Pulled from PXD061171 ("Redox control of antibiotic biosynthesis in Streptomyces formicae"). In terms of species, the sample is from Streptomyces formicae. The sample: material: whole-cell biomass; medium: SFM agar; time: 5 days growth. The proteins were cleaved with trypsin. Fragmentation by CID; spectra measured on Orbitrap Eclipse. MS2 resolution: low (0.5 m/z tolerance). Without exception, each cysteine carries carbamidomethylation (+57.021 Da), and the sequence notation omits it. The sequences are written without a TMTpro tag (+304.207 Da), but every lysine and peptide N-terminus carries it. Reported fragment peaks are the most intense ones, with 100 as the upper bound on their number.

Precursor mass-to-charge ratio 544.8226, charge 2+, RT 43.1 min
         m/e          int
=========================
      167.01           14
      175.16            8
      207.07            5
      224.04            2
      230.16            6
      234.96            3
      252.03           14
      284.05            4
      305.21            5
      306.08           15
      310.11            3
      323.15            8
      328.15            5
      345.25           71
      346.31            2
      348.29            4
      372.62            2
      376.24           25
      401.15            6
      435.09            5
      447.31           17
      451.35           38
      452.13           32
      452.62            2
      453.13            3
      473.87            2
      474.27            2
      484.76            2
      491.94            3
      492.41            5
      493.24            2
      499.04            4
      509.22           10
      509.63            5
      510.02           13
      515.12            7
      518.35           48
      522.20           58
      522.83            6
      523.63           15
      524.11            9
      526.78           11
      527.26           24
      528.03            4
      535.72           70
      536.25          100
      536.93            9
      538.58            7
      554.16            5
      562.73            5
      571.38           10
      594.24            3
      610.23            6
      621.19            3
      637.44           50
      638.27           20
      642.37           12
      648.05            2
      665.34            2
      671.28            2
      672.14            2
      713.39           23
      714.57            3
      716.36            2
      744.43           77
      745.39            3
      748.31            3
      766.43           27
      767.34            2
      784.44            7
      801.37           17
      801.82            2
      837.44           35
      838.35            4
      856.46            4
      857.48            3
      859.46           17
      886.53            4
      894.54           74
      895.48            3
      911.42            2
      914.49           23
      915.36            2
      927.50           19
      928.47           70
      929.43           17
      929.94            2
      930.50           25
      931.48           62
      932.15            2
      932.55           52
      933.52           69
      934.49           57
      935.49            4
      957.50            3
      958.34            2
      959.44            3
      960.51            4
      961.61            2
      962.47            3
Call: AAAPEGIR - high, 99%
Mods: only the fixed ones
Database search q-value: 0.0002
Taxon: Streptomyces formicae
Order not shown by the fragments: none
Fragment matches: 175.16 is y1; 345.25 is y3; 348.29 is a1; 376.24 is b1; 447.31 is b2; 474.27 is y4; 518.35 is b3; 535.72 is prec-H2O 2+; 571.38 is y5; 642.37 is y6; 713.39 is y7; 714.57 is y7 13C; 744.43 is b5; 745.39 is b5 13C; 801.37 is b6; 886.53 is a7; 914.49 is b7; 915.36 is b7 13C